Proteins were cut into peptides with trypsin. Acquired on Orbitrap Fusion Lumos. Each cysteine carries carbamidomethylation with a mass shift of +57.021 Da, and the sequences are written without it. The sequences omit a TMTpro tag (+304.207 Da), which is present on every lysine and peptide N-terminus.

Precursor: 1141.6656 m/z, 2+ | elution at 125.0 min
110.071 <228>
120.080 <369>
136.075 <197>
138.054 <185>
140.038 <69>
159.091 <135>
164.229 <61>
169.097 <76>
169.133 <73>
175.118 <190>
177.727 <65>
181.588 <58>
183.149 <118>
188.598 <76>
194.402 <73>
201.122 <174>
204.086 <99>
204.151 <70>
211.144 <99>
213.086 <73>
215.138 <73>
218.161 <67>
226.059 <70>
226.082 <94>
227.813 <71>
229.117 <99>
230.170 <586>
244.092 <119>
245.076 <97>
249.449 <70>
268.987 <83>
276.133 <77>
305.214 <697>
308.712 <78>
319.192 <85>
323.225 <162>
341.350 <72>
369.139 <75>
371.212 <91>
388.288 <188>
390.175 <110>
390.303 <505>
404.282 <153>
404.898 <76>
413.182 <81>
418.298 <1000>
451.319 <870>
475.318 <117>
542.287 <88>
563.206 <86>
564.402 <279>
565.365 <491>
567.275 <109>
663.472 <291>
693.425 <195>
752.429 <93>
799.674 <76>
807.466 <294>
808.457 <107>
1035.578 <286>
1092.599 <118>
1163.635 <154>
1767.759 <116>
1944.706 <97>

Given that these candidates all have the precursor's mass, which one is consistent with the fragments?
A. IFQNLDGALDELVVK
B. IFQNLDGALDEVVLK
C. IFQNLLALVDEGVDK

Best fit: B
Matched b and y ions by option: 8 for A, 10 for B and 5 for C.

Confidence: secure
Interpreted peaks:
ion	m/z
imm(F)	120.080
LD-CO internal	201.122
LD internal	229.117
DGA internal	244.092
DE internal	245.076
FQ internal	276.133
whole tag	305.214
FQN internal	390.175
a1	390.303
b1	418.298
y1	451.319
y2	564.402
b2	565.365
y3	663.472
b3	693.425
b4	807.466
b6	1035.578
b7	1092.599
b8	1163.635